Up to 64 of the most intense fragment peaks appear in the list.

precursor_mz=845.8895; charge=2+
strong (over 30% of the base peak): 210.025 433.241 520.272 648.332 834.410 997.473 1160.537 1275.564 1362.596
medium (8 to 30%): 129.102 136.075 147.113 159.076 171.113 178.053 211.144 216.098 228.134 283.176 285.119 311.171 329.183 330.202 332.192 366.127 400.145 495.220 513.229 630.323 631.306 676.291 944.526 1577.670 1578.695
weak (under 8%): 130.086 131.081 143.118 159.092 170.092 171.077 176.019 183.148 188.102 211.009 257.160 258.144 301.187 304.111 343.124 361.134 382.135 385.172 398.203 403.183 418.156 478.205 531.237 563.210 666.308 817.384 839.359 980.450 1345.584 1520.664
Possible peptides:
1. LGGTSDYYWQSTGQK (0.99)
PTMs: none | Molecular formula: C75H107N19O26 | Matched intensity: 75% | Cleavages seen: 12 of 14 | Measured neutral mass: 1689.764 Da | Stretches of unproven order: L1-G2, G13-Q14
Annotation: y7 = 834.410 | y8 = 997.473 | y5 = 520.272 | y9 = 1160.537 | y11 = 1362.596 | y6 = 648.332 | y10 = 1275.564 | y4 = 433.241 | b2 = 171.113 | y3 = 332.192 | b3 = 228.134 | y6-NH3 = 631.306 | b4-H2O = 311.171 | Y immonium = 136.075 | y1 = 147.113 | int(GT) = 159.076 | int(QS) = 216.098 | b6-H2O = 513.229 | b4 = 329.183 | y1-H2O = 129.102 | y6-H2O = 630.323 | int(SDY) = 366.127 | b7-H2O = 676.291 | b6 = 531.237 | a4 = 301.187 | int(GT-CO) = 131.081 | y13 = 1520.664 | int(GTSD) = 361.134 | int(TSD) = 304.111 | y2-NH3 = 258.144 | int(QS-CO) = 188.102 | y2-H2O = 257.160 | W immonium = 159.092 | b5-H2O = 398.203 | int(YWQ) = 478.205 | b8-H2O = 839.359 | y1-NH3 = 130.086 | a2 = 143.118 | y8-NH3 = 980.450 | y7-NH3 = 817.384

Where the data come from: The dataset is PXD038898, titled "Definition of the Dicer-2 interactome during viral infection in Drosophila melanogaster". The sample derives from Drosophila melanogaster. Conditions of this sample: material: whole adult flies; extract: anti-GFP immunoprecipitate. Proteolytic enzyme: trypsin. Mass spectrometer used: Q Exactive.